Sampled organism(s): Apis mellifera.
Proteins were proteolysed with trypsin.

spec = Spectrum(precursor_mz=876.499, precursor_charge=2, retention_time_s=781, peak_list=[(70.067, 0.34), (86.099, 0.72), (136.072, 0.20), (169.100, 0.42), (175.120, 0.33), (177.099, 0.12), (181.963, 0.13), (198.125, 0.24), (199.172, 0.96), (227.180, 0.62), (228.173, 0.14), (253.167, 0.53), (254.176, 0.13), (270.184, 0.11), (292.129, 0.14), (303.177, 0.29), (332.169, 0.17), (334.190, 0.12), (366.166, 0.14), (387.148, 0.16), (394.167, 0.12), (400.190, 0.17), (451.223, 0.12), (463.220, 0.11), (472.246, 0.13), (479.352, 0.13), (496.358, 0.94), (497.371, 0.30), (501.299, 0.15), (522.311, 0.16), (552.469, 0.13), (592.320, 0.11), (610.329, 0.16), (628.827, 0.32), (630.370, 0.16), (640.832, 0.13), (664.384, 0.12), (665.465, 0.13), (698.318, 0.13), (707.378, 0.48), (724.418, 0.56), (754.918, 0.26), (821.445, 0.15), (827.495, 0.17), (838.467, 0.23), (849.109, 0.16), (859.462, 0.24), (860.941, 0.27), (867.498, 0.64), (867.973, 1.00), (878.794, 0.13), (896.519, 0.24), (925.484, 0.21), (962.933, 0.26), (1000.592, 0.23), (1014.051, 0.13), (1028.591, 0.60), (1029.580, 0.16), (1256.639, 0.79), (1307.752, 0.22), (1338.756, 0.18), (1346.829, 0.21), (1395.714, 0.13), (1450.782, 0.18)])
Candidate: IIIRPAYSNPPINGAR
Confidence in the match: highly likely
Mods: none; Bond coverage: 7 of 15; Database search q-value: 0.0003; From protein: Aspartate aminotransferase (412675, A0A7M7R6C8); Position in protein: 309-324; Species: Apis mellifera; Neutral mass: 1750.983 Da; Stretches of unproven order: I3-R4, P5-Y7, P10-N13, G14-A15
Fragment ions:
70.067  immonium P
86.099  immonium L/I
169.100  internal PA
175.120  y1
227.180  b2
303.177  y3
400.190  y4-NH3
479.352  b4-NH3
496.358  b4
610.329  y6-NH3
628.827  y12^2+
707.378  y7-NH3
724.418  y7
754.918  y14-NH3^2+
821.445  y8-NH3
827.495  b7
838.467  y8
867.498  p-H2O^2+
867.973  p-NH3^2+
896.519  b8-H2O
925.484  y9
1000.592  a9
1028.591  b9
1029.580  b9 iso1
1256.639  y12
1395.714  y13-NH3